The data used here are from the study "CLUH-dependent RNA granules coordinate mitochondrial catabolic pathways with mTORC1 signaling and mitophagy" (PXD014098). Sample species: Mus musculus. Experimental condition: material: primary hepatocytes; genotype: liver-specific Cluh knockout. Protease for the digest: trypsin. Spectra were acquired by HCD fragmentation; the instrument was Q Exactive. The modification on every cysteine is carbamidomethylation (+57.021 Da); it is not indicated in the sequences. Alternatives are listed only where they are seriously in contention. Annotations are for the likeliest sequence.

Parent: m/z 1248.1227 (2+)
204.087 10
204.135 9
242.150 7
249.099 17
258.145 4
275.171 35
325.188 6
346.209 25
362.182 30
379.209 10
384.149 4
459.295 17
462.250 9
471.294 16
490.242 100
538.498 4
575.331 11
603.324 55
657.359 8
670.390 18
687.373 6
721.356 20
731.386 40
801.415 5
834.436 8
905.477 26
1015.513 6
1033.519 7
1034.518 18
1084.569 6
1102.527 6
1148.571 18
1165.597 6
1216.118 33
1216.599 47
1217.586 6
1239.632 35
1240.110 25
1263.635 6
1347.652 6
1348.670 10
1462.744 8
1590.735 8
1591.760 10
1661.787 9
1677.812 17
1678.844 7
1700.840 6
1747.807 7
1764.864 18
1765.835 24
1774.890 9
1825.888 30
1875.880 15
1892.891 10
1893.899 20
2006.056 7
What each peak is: y2 at 204.135, y3 at 275.171, y4 at 346.209, y5 at 459.295, y7 at 721.356, y8 at 834.436, y9 at 905.477, y10 at 1034.518, y11 at 1148.571, y14 at 1462.744, y16 at 1677.812, y17 at 1764.864, y18 at 1892.891, b2 at 249.099, b3 at 362.182, b4 at 490.242, b5 at 603.324, b6 at 731.386, b9 at 1033.519, b12 at 1347.652, b14 at 1590.735, b15 at 1661.787, b16 at 1774.890, y3-NH3 at 258.145, y7-CH4SO at 657.359, y11-CH4SO at 1084.569, y17-CH4SO at 1700.840, y17-NH3 at 1747.807, y18-NH3 at 1875.880, b9-H2O at 1015.513, b10-H2O at 1102.527, a4 at 462.250, a5 at 575.331, precursor-CH4SO^2+ at 1216.118, int(LQ) at 242.150, int(HLQ) at 379.209, y18 isotope at 1893.899
Best match: (pyro)-QHLQIQSSQSNLNEAIM(ox)DLAAGK - 90%
Calculated mass: 2494.2122 Da
Precursor error: +7.5 ppm
Cleavages seen: 16 of 22
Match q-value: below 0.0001
Protein's organism: Mus musculus
Neutral mass: 2494.231 Da
Stretches of unproven order: Q1-H2, S8-Q9, S10-L12, M17-D18, G22-K23